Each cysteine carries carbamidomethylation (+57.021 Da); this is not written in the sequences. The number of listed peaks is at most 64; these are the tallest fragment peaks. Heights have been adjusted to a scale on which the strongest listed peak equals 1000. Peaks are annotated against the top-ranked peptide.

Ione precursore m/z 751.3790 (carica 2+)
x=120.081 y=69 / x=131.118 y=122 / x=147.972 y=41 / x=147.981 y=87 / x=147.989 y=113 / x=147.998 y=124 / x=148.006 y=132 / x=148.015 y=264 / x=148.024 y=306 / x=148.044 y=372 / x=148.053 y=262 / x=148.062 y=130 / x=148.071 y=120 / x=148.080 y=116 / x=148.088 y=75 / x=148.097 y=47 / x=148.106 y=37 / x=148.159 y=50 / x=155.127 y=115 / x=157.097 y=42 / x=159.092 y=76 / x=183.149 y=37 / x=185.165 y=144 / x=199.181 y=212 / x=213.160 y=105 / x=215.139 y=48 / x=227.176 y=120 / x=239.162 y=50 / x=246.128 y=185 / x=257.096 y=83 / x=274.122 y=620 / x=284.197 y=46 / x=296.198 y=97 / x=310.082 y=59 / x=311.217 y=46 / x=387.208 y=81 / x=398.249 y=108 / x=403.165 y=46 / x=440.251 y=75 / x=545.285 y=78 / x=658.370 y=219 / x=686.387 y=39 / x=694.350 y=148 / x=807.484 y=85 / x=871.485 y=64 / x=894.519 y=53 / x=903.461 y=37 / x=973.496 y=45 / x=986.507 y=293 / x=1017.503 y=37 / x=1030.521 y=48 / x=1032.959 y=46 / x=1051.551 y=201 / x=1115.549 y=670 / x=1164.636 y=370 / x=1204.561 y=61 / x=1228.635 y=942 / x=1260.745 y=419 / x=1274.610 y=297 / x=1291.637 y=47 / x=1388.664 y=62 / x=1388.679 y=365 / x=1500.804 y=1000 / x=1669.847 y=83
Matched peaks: 155.13 y1 +K[Label:13C(6)15N(2)] | 311.22 y3 +GV | 398.25 y4 +S | 545.29 y5 +M[Oxidation] | 658.37 y6 +L | 871.49 y8 +NV | 986.51 y9 +D | 1115.55 y10 +E | 1228.64 y11 +L | 1388.66 y12 +C | 274.12 b2 +IC | 387.21 b3 +L | 807.48 y8-CH4SO | 1051.55 y10-CH4SO | 1164.64 y11-CH4SO | 246.13 a2 | 403.17 internal CLE
Hits:
- ICLEDNVLM[Oxidation]SGVK[Label:13C(6)15N(2)], 99%
Modified residues: oxidation on M9 and a heavy SILAC label on K13
Elemental formula: C56[13C]6H108N14[15N]2O22S2
Theoretical neutral mass: 1500.7408 Da
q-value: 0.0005
Protein: Protein FAM3C (FAM3C, Q92520)
Location: 85-97
Measured neutral mass: 1500.743 Da
Residues whose order the peaks leave open: N6-V7, G11-V12

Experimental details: The biological source of the sample is Homo sapiens. The digestion used trypsin. What were the spectra measured on? Orbitrap Fusion Lumos. The software merged each recognised isotope cluster into one peak at charge 1.